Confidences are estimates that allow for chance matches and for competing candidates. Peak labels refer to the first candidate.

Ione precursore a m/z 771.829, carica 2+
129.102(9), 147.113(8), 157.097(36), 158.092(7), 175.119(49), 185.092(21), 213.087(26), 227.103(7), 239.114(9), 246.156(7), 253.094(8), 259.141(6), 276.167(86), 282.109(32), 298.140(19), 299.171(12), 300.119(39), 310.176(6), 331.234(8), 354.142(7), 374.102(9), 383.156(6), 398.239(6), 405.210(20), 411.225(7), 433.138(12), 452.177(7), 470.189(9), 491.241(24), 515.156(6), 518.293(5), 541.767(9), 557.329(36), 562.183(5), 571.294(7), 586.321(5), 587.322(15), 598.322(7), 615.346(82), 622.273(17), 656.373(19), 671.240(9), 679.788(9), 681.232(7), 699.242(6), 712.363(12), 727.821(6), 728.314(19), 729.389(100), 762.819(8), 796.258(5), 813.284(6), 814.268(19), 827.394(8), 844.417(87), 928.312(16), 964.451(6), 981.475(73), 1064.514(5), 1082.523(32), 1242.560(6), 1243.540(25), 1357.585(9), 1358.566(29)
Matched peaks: y1+ +R = 175.119, y2+ +T = 276.167, y3+ +E = 405.210, y4+ +L = 518.293, y5+ +P = 615.346, y6+ +N = 729.389, y7+ +D = 844.417, y8+ +H = 981.475, y8++ = 491.241, y9+ +T = 1082.523, y9++ = 541.767, y10+ +C(cam) = 1242.560, y11+ +D = 1357.585, y12++ +P = 727.821, b2+ +SP = 185.092, b3+ +D = 300.119, b7+ = 813.284, y1-NH3+ = 158.092, y2-NH3+ = 259.141, y5-NH3+ = 598.322, y6-NH3+ = 712.363, y7-NH3+ = 827.394, y8-NH3+ = 964.451, y9-H2O+ = 1064.514, b3-H2O+ = 282.109, a2+ = 157.097, precursor-NH3++ = 762.819, int(PD) = 213.087, int(TH) = 239.114, int(HD) = 253.094, int(THD) = 354.142
Proposed peptide: SPDC(cam)THDNPLETR via the M+1 peak - strong, 90%
Modifications: carbamidomethylation on C4
Elemental formula: C61H96N20O25S
Matched intensity: 68%
Bond coverage: 12 of 12
Protein match: Sodium/potassium-transporting ATPase subunit alpha-3 (ATP1A3, P13637)
Species: Homo sapiens
Order not shown by the fragments: none

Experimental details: Organism(s): Homo sapiens. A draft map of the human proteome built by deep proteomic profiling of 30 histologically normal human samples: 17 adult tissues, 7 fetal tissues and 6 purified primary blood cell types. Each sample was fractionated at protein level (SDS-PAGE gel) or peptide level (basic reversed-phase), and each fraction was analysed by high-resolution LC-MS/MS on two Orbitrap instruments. Conditions of this sample: clinical group: histologically normal; time: fetal; material: brain; extract: basic reversed-phase peptide fractionation; method: basic reversed-phase fractionation, LTQ Orbitrap Elite; fraction: 02. Digestion of the proteins employed trypsin. Fragment ions were generated by HCD.